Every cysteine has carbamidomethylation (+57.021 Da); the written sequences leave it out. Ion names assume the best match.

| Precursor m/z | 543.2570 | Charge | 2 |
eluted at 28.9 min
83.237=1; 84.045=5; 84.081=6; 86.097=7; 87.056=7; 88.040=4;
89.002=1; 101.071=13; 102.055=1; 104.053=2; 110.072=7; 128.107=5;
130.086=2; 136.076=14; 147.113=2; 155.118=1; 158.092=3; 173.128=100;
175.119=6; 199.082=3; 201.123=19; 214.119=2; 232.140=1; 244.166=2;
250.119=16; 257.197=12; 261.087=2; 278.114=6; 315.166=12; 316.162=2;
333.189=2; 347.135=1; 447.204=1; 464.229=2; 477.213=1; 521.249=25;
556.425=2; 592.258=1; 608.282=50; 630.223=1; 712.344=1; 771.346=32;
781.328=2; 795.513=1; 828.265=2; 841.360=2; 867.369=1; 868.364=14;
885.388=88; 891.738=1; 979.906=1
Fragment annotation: {"immonium N": 87.056, "immonium M": 104.053, "immonium Y": 136.076, "y1-NH3": 158.092, "a2": 173.128, "y1": 175.119, "b2": 201.123, "int VN": 214.119, "y2": 232.140, "int NY-CO": 250.119, "int NY": 278.114, "b3": 315.166, "y3-NH3": 316.162, "y3": 333.189, "y4-NH3": 447.204, "y4": 464.229, "y5": 521.249, "y6": 608.282, "y7": 771.346, "y8-NH3": 868.364, "y8": 885.388}
ID: TVNYSGMTGR
Probability: 99%
Also possible: nothing close
Theoretical neutral mass: 1084.4971 Da
Precursor error: +2.1 ppm
Backbone bonds with an ion: 8 of 9
Precursor neutral mass: 1084.499 Da
Peptide ends: one end was not made by the enzyme
Residues the ladder does not order: T1-V2

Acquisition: The analysed material came from Schistosoma mansoni. Sample conditions: material: esophageal fragment; time: adult, 45 days after mouse infection. Proteins were subjected to digestion with trypsin.